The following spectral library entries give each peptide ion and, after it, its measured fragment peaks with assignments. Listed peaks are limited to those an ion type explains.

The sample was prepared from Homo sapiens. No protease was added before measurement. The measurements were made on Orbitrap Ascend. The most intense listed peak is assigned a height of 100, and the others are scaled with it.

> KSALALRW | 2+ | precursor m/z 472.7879
159.092 5 immonium W
198.124 2 b2-H2O
199.108 2 b2-NH3
205.097 4 y1
216.135 3 b2
344.171 2 y2-NH3
545.320 16 y4
658.404 14 y5
729.441 35 y6
740.479 4 b7
798.468 10 y7-H2O
816.473 100 y7
944.568 97 prec
Estimated confidence: confident, 99%

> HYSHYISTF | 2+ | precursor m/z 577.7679
110.071 28 immonium H
120.081 50 immonium F
136.076 100 immonium Y
166.086 25 y1
267.135 22 y2
354.165 26 y3
444.704 24 b7++
525.221 33 b4
688.284 83 b5
801.371 35 b6
870.386 61 b7-H2O
Estimated confidence: confident, 99%

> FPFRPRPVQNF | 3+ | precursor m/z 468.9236
120.081 59 immonium F
166.087 5 y1
217.134 3 a2
401.231 2 b6++
611.828 4 b10-NH3++
620.341 19 b10++
692.386 1 internal PRPVQN
840.429 2 y7-NH3
857.466 2 y7
969.583 7 a8
997.574 9 b8
1097.639 19 a9
1125.633 29 b9
1143.599 4 y9-NH3
1160.638 5 y9
1240.665 100 y10-NH3
1257.685 26 y10
Estimated confidence: confident, 99%

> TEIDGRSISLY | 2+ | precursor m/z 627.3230
136.076 30 immonium Y
182.081 23 y1
203.103 47 a2
213.087 9 b2-H2O
231.098 52 b2
295.166 9 y2
344.183 6 b3
795.439 25 y7
872.453 15 b8
910.465 58 y8
941.470 36 b9-H2O
959.479 48 b9
1023.549 100 y9
1044.572 15 a10
1072.569 30 b10
Estimated confidence: confident, 99%